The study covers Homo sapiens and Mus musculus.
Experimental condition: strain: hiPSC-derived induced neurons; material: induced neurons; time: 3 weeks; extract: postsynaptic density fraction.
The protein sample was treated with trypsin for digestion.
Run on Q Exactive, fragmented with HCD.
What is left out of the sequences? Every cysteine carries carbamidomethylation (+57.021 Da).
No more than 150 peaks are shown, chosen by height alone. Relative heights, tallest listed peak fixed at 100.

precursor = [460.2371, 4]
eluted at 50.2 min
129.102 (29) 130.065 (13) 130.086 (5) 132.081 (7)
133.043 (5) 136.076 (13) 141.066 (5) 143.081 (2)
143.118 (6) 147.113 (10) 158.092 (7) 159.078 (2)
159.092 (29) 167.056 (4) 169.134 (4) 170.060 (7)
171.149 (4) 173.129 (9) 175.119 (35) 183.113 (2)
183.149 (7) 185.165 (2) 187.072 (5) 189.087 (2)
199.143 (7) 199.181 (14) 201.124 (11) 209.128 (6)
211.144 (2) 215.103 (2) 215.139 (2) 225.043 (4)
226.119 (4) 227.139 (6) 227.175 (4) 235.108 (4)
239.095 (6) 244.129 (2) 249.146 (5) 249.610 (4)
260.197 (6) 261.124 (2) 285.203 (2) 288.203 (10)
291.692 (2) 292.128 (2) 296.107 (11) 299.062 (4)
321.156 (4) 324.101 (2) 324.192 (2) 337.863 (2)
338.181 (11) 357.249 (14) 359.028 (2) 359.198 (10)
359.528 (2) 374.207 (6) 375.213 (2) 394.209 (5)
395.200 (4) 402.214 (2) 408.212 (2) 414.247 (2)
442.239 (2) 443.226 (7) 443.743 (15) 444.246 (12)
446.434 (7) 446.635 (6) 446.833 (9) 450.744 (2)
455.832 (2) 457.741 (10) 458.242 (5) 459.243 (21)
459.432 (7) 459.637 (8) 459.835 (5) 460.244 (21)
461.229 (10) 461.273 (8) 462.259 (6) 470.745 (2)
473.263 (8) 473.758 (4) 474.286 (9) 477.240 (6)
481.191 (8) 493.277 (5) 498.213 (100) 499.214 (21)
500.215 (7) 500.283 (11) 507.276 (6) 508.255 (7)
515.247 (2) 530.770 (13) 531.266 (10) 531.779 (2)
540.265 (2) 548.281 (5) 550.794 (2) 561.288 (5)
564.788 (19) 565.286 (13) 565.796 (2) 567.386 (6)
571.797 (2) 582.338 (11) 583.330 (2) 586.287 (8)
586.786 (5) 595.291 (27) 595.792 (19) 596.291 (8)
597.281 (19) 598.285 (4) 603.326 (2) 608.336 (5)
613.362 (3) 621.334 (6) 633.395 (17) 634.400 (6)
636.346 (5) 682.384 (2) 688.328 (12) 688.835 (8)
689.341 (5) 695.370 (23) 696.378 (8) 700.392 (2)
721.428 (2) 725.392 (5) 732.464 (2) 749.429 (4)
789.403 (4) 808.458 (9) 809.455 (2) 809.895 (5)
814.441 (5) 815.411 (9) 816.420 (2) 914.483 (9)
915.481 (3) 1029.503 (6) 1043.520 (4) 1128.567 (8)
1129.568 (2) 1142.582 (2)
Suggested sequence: STFHKDVVVDLVCYR
Conf.: 0.99
Lower-ranked matches: none
Formula: C82H128N22O24S | Cleavages seen: 9 of 14 | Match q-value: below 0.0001 | From protein: 2-oxoglutarate dehydrogenase complex component E1 (OGDH, Q02218) | Position in protein: 495-509 | Protein's organism: Homo sapiens | Residues the ladder does not order: S1-T2, F3-V7
Fragment assignments:
Imm-C(cam)	133.043
Imm-Y	136.076
y1-NH3	158.092
y1	175.119
b2	189.087
y3++	249.610
y2-NH3	321.156
y2	338.181
b7++	408.212
b8++	457.741
b8++ isotope	458.242
y3-NH3	481.191
y3	498.213
y3 isotope	499.214
y3 2nd isotope	500.215
b9++	507.276
b10++	564.788
b10++ isotope	565.286
y4	597.281
y4 isotope	598.285
b11++	621.334
b7	815.411
b7 isotope	816.420
b8	914.483
b8 isotope	915.481
b10	1128.567
b10 isotope	1129.568